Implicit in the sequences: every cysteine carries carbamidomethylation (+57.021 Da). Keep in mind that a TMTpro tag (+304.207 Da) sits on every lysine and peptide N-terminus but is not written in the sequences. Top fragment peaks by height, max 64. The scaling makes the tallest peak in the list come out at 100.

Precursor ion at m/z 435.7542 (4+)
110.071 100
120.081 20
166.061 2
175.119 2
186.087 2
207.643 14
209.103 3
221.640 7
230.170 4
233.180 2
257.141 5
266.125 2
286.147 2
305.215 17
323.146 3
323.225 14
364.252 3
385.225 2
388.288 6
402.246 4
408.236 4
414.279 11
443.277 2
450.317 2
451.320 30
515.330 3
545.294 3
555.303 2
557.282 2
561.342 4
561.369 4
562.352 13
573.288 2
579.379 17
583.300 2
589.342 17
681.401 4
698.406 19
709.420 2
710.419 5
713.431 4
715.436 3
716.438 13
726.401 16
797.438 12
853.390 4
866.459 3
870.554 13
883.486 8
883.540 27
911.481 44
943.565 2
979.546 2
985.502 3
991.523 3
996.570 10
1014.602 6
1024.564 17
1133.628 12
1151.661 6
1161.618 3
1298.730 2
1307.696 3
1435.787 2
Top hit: HFHANLHQK
Probability: 0.99
Mods: only the fixed ones
Error: +0.0 ppm
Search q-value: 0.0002
Protein's organism: Rattus norvegicus
Order not shown by the fragments: none
Fragment ions:
mz,ion
451.320,y1
579.379,y2
716.438,y3
943.565,y5
1014.602,y6
1151.661,y7
1298.730,y8
221.640,b1²⁺
589.342,b2
726.401,b3
797.438,b4
911.481,b5
1024.564,b6
1161.618,b7
561.369,y2-H2O
562.352,y2-NH3
414.279,a1
561.342,a2
698.406,a3
883.486,a5
996.570,a6
1133.628,a7
186.087,AN internal
209.103,HA internal
266.125,HQ internal
323.146,HAN internal
110.071,immonium H
120.081,immonium F
305.215,tag ion

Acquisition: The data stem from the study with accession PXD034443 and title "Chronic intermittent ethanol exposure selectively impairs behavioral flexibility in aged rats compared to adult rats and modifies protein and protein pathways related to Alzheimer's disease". Sample organism: Rattus norvegicus. Sample details: material: hippocampus; time: young adult (8 weeks old at start); tmt mix: ethanol gavage and water gavage rats; fraction: 12. The proteins had been digested by trypsin. Which instrument? Q Exactive HF.